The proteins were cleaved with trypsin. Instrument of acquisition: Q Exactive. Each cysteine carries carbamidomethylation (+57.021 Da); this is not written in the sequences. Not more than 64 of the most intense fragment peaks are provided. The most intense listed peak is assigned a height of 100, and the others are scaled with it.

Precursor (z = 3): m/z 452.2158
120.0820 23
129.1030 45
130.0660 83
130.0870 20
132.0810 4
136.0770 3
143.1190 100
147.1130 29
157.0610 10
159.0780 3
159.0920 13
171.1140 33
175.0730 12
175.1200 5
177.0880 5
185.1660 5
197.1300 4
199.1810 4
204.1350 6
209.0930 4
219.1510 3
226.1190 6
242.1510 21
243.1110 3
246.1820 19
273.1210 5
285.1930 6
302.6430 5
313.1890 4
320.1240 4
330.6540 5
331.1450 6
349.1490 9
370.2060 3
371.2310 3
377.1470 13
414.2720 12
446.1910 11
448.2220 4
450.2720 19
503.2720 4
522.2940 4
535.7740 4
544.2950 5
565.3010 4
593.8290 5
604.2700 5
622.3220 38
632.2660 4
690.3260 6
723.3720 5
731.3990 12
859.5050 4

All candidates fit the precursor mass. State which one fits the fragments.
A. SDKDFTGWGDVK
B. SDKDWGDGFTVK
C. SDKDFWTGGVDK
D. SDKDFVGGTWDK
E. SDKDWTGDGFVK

The answer is E, SDKDWTGDGFVK.

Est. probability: 99%
Matched peaks:
120.0820: Imm-F
129.1030: y1-H2O
130.0870: y1-NH3
147.1130: y1
159.0920: Imm-W
175.0730: a2
197.1300: y3++
246.1820: y2
320.1240: internal-DGF
377.1470: internal-GDGF
446.1910: b4
450.2720: y4
565.3010: y5
622.3220: y6
632.2660: b5
723.3720: y7